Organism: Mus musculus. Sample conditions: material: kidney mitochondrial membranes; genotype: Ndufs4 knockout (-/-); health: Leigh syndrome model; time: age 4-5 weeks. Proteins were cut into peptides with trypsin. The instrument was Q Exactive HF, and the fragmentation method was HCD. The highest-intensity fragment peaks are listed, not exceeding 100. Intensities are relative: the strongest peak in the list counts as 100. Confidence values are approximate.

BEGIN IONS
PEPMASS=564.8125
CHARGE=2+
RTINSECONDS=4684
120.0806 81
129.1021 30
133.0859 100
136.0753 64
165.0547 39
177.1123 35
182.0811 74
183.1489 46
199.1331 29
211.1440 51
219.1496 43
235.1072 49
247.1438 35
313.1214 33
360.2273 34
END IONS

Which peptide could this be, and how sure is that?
{"FVLVFPLMY": "99%"}

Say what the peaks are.
| m/z | ion |
|---|---|
| 120.08 | immonium F |
| 136.08 | immonium Y |
| 182.08 | y1 |
| 183.15 | int PL-CO |
| 211.14 | int PL |
| 219.15 | a2 |
| 247.14 | b2 |
| 313.12 | y2 |
| 360.23 | b3 |

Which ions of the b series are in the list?
b2 and b3.

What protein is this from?
Succinate dehydrogenase cytochrome b560 subunit, mitochondrial (Sdhc, Q9CZB0), residues 118 to 126.

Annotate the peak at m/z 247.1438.
m/z 247.1438 represents b2, namely the first 2 residues (FV), charge 1+.

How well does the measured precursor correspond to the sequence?
The computed m/z is 564.8117; the error is therefore +1.3 ppm.